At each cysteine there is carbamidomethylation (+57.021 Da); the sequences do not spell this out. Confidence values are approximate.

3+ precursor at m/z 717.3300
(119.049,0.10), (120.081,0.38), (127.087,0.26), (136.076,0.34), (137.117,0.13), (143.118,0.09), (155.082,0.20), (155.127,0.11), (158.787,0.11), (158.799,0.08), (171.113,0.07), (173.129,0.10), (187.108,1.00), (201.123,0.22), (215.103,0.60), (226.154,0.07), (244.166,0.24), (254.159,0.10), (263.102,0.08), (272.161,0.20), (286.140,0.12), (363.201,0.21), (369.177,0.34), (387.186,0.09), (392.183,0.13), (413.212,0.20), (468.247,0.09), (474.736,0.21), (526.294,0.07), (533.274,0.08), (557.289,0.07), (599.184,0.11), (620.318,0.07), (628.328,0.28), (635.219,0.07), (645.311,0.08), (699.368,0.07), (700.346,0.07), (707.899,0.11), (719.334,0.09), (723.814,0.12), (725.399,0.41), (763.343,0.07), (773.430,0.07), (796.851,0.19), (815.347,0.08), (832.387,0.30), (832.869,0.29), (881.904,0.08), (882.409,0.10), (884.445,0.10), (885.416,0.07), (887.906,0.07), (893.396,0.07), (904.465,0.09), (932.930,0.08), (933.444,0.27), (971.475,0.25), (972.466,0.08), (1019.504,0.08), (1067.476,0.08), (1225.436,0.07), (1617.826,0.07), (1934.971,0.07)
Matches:
1. DVATVAFCDAQ(+0.98)STQEIHEK (very likely, 85%)
2. DVATVAFCDAQSTQ(+0.98)EIHEK (long shot, 10%)
Positional isomers that this scan does not fully resolve.
PTMs: deamidation on Q11
Chemical formula: C90H140N24O35S
Calculated mass: 2148.9634 Da
Intensity explained: 40%
Bond coverage: 10 of 18
Organism: Homo sapiens
Precursor neutral mass: 2148.968 Da
Interpreted peaks for the leading candidate: 413.212 is y3; 526.294 is y4; 884.445 is y7; 971.475 is y8; 723.814 is y12²⁺; 832.869 is y14²⁺; 882.409 is y15²⁺; 932.930 is y16²⁺; 215.103 is b2; 286.140 is b3; 387.186 is b4; 557.289 is b6; 369.177 is b4-H2O; 468.247 is b5-H2O; 187.108 is a2; 272.161 is int(VAT); 120.081 is F immonium

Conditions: Sample from Homo sapiens. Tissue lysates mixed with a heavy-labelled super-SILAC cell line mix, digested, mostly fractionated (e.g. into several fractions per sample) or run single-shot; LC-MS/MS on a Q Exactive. Cleavage enzyme: trypsin. Peptide fragmentation: HCD.